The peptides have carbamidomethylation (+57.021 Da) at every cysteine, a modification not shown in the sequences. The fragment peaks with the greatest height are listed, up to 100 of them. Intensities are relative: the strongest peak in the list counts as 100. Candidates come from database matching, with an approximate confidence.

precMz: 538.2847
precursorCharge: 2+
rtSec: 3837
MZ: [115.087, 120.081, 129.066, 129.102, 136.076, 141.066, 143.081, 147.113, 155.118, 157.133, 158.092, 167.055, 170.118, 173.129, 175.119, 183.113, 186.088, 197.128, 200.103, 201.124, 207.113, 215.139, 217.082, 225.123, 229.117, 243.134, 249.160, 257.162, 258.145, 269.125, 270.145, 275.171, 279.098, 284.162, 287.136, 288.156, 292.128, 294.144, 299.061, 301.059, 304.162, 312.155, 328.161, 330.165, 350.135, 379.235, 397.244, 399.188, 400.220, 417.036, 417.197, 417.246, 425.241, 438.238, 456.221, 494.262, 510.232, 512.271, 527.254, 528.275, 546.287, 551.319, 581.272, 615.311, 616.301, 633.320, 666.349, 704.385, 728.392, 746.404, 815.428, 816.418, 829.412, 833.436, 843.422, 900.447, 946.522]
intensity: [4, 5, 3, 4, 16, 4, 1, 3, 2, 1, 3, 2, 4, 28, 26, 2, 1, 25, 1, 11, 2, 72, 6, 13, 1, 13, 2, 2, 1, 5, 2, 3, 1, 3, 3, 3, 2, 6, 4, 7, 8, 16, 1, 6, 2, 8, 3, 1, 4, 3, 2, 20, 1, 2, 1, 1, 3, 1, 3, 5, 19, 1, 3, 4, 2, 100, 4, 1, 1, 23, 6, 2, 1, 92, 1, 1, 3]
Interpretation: ELSLSELER
How sure: confident
Modified residues: none
Monoisotopic mass: 1074.5557 Da
Mass error: -0.8 ppm
Bonds covered: 8 of 8
Protein match: Glutamate dehydrogenase (A0A3Q7GMG1)
Protein positions: 47-55
Protein's organism: Solanum lycopersicum
Neutral mass: 1074.555 Da
Order taken from the database: none
Matched peaks:
175.119  y1 +R
304.162  y2 +E
417.246  y3 +L
546.287  y4 +E
633.320  y5 +S
746.404  y6 +L
833.436  y7 +S
946.522  y8 +L
243.134  b2 +EL
330.165  b3 +S
158.092  y1-NH3
287.136  y2-NH3
400.220  y3-NH3
528.275  y4-H2O
615.311  y5-H2O
728.392  y6-H2O
815.428  y7-H2O
225.123  b2-H2O
312.155  b3-H2O
425.241  b4-H2O
512.271  b5-H2O
215.139  a2
173.129  internal LS-CO
183.113  internal LS-H2O
201.124  internal LS
217.082  internal SE
270.145  internal SLS-H2O
288.156  internal SLS
417.197  internal SLSE

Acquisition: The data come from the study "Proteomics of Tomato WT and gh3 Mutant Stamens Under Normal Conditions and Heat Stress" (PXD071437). The analysed material came from Solanum lycopersicum. Sample details: strain: Micro-Tom; material: stamens from 10 mm floral buds. enzyme=trypsin. MS instrument: Q Exactive.